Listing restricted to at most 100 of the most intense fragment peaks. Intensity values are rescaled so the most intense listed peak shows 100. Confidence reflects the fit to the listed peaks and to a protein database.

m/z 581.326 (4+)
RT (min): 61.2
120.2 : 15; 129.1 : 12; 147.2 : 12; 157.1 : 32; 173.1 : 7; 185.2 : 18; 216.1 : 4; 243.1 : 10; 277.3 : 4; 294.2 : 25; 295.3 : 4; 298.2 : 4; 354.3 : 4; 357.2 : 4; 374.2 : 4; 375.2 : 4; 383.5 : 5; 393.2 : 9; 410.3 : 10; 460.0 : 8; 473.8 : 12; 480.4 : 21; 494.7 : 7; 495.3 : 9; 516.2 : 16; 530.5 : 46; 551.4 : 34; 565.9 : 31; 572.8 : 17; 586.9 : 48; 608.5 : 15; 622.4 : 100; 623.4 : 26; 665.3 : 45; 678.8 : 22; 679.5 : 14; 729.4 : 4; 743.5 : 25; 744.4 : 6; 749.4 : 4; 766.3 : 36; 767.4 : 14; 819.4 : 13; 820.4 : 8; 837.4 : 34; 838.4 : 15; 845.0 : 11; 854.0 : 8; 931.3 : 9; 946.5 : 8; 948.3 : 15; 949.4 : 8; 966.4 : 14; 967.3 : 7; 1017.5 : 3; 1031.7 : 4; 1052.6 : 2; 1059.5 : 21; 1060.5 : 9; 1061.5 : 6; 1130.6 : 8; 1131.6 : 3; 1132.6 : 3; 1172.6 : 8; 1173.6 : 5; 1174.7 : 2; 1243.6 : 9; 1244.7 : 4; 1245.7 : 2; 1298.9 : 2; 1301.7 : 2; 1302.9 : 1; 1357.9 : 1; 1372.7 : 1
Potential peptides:
  AIKARNEYLLALEATNASVFK (0.99)
Mods: none; Molecular formula: C105H172N28O31; Monoisotopic mass: 2321.2743 Da; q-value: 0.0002; Source protein: SLIT-ROBO Rho GTPase-activating protein 2 (Srgap2, Q91Z67); Residues: 246-266; Species: Mus musculus; Stretches of unproven order: A1-I2, K3-Y8
Peaks accounted for:
147.2  y1
294.2  y2
393.2  y3
480.4  y4
551.4  y5
665.3  y6
766.3  y7
837.4  y8
966.4  y9
185.2  b2
946.5  b8
473.8  b8++
1059.5  b9
530.5  b9++
1172.6  b10
586.9  b10++
1243.6  b11
622.4  b11++
678.8  b12++
743.5  b13++
129.1  y1-H2O
375.2  y3-H2O
749.4  y7-NH3
819.4  y8-H2O
948.3  y9-H2O
157.1  a2
120.2  imm F
767.4  y7 13C
838.4  y8 13C
967.3  y9 13C
1060.5  b9 13C
1173.6  b10 13C
1244.7  b11 13C

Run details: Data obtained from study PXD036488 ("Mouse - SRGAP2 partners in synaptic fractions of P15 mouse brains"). Species: Mus musculus. The sample: strain: Swiss; material: brain synaptic membrane fraction; time: postnatal day 15; extract: co-immunoprecipitation, on-bead tryptic digest. Proteins were cut into peptides with trypsin. Recorded with HCD fragmentation (instrument: Orbitrap Fusion). Fragments were measured at unit resolution, so match them within 0.5 m/z.